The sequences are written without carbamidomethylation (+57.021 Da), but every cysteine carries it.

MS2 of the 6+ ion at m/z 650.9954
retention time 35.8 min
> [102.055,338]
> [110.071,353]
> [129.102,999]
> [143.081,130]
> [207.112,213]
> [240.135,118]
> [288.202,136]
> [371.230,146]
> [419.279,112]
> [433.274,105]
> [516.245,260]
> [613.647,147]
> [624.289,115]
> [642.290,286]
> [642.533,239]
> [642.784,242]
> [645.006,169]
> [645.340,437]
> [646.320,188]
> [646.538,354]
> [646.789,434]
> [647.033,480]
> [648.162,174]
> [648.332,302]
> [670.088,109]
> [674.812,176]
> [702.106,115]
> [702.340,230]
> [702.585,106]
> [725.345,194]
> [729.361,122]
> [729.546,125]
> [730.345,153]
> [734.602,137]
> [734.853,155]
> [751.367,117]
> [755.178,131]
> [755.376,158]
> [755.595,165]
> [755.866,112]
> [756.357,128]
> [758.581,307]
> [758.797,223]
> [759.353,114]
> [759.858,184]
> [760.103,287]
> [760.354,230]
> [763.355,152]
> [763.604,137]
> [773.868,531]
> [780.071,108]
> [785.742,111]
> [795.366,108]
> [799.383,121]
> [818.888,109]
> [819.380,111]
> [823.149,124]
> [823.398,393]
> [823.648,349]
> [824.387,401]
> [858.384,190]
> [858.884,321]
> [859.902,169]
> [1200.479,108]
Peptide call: IKEKLPGVGGGNNNKEHAHTTTAPTTATNHPADQHEK
ID confidence: 0.90
Also possible: none found
Intensity explained: 33%
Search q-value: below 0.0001
Measured neutral mass: 3899.929 Da
Order taken from the database: I1-E3, K4-V8, G9-T21, T22-A23, A27-H30, P31-Q34, H35-K37
Fragment ions: imm E 102.06; imm H 110.07; y1-H2O 129.10; y3(2+) 207.11; b3 371.23; b8(2+) 433.27; y14(3+) 516.25; y11(2+) 624.29; prec-NH3(6+) 648.16; prec-NH3(6+) M+1 648.33; y12(2+) 674.81; y13(2+) 725.35; y14(2+) 773.87; b23(3+) 785.74; y7 824.39; y16(2+) 859.90

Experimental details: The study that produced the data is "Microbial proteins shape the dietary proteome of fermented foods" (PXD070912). Sample details: material: tempeh; extract: SDS lysate, S-Trap tryptic peptides. Enzymatic digestion was performed using trypsin. Instrument: Orbitrap Exploris 480; fragmentation: HCD.